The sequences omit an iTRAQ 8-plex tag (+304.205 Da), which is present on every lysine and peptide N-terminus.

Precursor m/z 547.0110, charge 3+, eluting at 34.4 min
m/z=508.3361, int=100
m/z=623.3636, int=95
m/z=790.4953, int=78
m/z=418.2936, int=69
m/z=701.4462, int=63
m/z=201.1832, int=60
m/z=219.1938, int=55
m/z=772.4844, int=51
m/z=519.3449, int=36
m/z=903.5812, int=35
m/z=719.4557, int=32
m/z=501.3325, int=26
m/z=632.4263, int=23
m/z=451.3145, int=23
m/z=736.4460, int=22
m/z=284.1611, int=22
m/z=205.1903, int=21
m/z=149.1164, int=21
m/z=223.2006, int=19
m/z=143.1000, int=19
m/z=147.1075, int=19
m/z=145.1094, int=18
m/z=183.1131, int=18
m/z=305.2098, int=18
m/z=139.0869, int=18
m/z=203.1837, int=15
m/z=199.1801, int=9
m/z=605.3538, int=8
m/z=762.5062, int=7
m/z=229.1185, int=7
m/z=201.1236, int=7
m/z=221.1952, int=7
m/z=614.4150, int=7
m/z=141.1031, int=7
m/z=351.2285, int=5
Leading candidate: LTLSALLDGK (0.70); LTLSALIDGK (0.30)
These differ only by I and L, which have the same mass.
Annotated peaks, taking the likeliest candidate: 451.31 -> y1, 508.34 -> y2, 623.36 -> y3, 736.45 -> y4, 418.29 -> b1, 519.34 -> b2, 632.43 -> b3, 719.46 -> b4, 790.50 -> b5, 903.58 -> b6, 605.35 -> y3-H2O, 501.33 -> b2-H2O, 614.42 -> b3-H2O, 701.45 -> b4-H2O, 772.48 -> b5-H2O, 183.11 -> LS-H2O internal, 201.12 -> LS internal, 229.12 -> LD internal, 305.21 -> intact tag

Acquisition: The material is from Acanthochromis polyacanthus. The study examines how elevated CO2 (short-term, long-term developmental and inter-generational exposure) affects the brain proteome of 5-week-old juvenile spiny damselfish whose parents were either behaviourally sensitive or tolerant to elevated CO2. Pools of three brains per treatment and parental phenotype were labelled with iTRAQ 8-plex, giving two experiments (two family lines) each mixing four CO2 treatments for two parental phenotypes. Sample details: material: whole brain; time: juvenile, 5 weeks old; extract: protein, tryptic peptides, SCX fractionated; mixed channels: control and elevated CO2 (short-term, long-term, inter-generational) for sensitive and tolerant parental phenotypes. The protease used was trypsin. Spectra from Q Exactive HF.